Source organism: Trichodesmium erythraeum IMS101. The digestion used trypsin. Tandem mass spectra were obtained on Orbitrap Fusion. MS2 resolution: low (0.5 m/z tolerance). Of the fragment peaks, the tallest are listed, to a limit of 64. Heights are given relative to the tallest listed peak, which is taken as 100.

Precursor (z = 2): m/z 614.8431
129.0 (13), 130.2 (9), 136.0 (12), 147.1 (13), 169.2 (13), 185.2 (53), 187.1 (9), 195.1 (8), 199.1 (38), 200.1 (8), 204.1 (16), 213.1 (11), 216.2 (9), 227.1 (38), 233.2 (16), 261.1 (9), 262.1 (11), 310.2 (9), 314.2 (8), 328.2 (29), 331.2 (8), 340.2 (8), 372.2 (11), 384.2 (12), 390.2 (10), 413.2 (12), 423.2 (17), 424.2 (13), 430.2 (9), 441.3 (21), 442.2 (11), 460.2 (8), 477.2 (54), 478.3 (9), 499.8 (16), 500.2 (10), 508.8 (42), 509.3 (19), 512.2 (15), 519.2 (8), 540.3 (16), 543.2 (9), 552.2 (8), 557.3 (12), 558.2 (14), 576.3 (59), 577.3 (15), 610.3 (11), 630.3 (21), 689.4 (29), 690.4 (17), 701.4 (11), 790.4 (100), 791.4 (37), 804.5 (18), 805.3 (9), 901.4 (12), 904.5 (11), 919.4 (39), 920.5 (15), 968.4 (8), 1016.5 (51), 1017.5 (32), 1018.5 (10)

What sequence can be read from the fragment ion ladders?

In neutral form, the 2+ precursor at m/z 614.8431 has a mass of 1227.672 Da.

Reading from the C-terminal end, the y series starts at water plus a proton (19.018):
y1 147.1: +128.1 = K/Q
y2 262.1: +115.0 = D
y3 390.2: +128.1 = K/Q
y4 477.2: +87.0 = S
y5 576.3: +99.1 = V
y6 689.4: +113.1 = L/I
y7 790.4: +101.0 = T
y8 919.4: +129.0 = E
y9 1016.5: +97.1 = P
Beyond the last y ion, up to the whole peptide (MH+): 212.2 = a gap that may be D + P, or L/I + V (this step gives no order)

Start at 1.007 (a proton) and follow the b series from the N-terminus:
b2 213.1: +212.1 = a gap that may be D + P, or L/I + V (this step gives no order)
b3 310.2: +97.1 = P
b5 540.3: +230.1 = a gap that may be D + D, or E + T, or M + V (this step gives no order)

What the steps support is [gap 212.1]PETLVS(K/Q)D(K/Q); they leave the rest open. L stands for leucine or isoleucine, which have the same mass.

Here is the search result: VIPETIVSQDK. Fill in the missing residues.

The gap of 212.1 is VI, calculated 212.152.
Calculated mass 1227.671 Da; observed 1227.672 Da.

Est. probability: 0.99
What each peak is: 129.0 -> y1-H2O, 147.1 -> y1, 185.2 -> a2, 195.1 -> b2-H2O, 213.1 -> b2, 262.1 -> y2, 310.2 -> b3, 372.2 -> y3-H2O, 390.2 -> y3, 477.2 -> y4, 478.3 -> y4+i, 508.8 -> y9²⁺, 540.3 -> b5, 576.3 -> y5, 577.3 -> y5+i, 689.4 -> y6, 690.4 -> y6+i, 790.4 -> y7, 791.4 -> y7+i, 901.4 -> y8-H2O, 919.4 -> y8, 920.5 -> y8+i, 1016.5 -> y9, 1017.5 -> y9+i